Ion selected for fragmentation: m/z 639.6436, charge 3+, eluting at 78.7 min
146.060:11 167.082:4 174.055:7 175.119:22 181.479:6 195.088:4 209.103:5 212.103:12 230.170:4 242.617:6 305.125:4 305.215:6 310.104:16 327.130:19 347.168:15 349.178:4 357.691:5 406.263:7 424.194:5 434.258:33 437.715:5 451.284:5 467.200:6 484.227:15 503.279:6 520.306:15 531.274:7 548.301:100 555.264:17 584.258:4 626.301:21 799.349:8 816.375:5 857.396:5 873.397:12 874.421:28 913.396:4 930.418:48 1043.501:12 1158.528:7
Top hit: (+304.21)-ENPNDLGGW(+3.99)AAHGDR
Confidence in the match: good
Competing matches: nothing close
Modifications: a TMTpro tag on the N-terminus and oxidation to kynurenine on W9
Chemical formula: C74[13C]7H122N24[15N]2O28
Bond coverage: 12 of 14
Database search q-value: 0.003
Observed mass: 1915.909 Da
Assigned peaks: y1 = 175.119 | y3 = 347.168 | y4 = 484.227 | y4(2+) = 242.617 | y5 = 555.264 | y6 = 626.301 | y7 = 816.375 | y8 = 873.397 | y9 = 930.418 | y10 = 1043.501 | y11 = 1158.528 | b1 = 434.258 | b2 = 548.301 | b5 = 874.421 | y4-NH3 = 467.200 | y7-NH3 = 799.349 | y9-NH3 = 913.396 | b2-NH3 = 531.274 | b5-NH3 = 857.396 | a1 = 406.263 | a2 = 520.306 | internal-HG = 195.088 | internal-AH = 209.103 | internal-NP = 212.103 | internal-GGW(+3.99) = 305.125 | internal-PND = 327.130 | whole tag = 305.215

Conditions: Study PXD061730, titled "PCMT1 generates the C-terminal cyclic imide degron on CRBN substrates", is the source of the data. The study's record names Homo sapiens and Mus musculus. Sample details: run type: fraction series; material: hippocampus; tmt channels: wild type and Crbn knockout mice (4 each); fraction: 14. The protein sample was treated with trypsin for digestion. Fragmentation: HCD; instrument: Orbitrap Eclipse.